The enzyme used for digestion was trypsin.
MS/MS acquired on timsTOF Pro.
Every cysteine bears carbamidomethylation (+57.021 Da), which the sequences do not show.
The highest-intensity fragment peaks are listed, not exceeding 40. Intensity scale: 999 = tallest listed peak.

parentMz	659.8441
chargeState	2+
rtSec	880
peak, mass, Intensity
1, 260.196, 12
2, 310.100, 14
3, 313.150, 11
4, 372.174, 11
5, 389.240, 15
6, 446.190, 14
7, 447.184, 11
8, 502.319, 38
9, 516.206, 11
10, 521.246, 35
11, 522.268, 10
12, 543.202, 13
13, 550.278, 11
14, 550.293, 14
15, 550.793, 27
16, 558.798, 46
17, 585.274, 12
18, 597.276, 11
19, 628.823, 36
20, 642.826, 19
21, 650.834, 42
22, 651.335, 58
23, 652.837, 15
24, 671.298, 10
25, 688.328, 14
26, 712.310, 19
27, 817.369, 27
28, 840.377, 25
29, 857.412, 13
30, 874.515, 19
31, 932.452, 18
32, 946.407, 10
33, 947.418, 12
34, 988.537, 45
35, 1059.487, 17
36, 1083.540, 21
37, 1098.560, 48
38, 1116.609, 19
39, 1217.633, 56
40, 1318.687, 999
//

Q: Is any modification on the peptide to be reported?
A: No, none to report.

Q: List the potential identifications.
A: TTQDNKEIELK
Reliability: 99%

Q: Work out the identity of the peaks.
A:
mz,ion
260.196,y2 +LK
389.240,y3 +E
502.319,y4 +I
988.537,y8
1116.609,y9 +Q
558.798,y9 2+
1217.633,y10 +T
446.190,b4
688.328,b6 +NK
817.369,b7 +E
1059.487,b9 +IE
1098.560,y9-H2O
550.278,y9-NH3 2+
313.150,b3-H2O
543.202,b5-NH3
671.298,b6-NH3
521.246,b9-H2O 2+
650.834,precursor-H2O 2+
651.335,precursor-NH3 2+
1318.687,precursor
372.174,internal-EIE

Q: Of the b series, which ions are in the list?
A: b4, b6, b7 and b9.

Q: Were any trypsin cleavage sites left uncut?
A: No cut occurred after K6, so the count is 1.

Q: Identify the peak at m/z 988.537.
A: The ion observed at m/z 988.537 is y8. It represents the last 8 residues (DNKEIELK), charge 1+.